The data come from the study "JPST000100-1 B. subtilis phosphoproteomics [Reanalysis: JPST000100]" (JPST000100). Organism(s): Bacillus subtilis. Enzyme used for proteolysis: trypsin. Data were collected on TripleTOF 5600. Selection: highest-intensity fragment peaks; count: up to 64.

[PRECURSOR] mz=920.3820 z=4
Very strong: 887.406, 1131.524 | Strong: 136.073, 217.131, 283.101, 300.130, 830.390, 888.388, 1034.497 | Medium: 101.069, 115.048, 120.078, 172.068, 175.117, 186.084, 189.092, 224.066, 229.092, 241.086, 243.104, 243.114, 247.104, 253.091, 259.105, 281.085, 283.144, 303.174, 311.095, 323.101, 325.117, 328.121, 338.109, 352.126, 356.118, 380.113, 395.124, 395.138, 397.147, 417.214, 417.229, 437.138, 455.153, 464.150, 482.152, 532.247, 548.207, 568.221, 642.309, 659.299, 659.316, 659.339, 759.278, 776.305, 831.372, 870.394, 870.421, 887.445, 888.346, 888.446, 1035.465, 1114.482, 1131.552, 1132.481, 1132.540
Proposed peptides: {"NGGGSGSGGYNEGNSGGGQYFGGGQNDNPFGGNQNNQR isolated at M+1": "10%", "NGGGSGSGGYNEGN[Deamidated]SGGGQYFGGGQNDNPFGGNQNNQR": "10%", "NGGGSGSGGYN[Deamidated]EGNSGGGQYFGGGQNDNPFGGNQNNQR": "10%", "NGGGSGSGGYNEGNSGGGQYFGGGQN[Deamidated]DNPFGGNQNNQR": "10%"}
Annotated peaks (top candidate):
* 175.117 = y1
* 303.174 = y2
* 417.214 = y3
* 659.316 = y5
* 830.390 = y7
* 887.406 = y8
* 1131.524 = y10
* 172.068 = b2
* 229.092 = b3
* 870.394 = y8-17
* 1114.482 = y10-17
* 356.118 = b5-17
* 776.305 = b10-18
* 300.130 = GQN internal
* 120.078 = F immonium
* 136.073 = Y immonium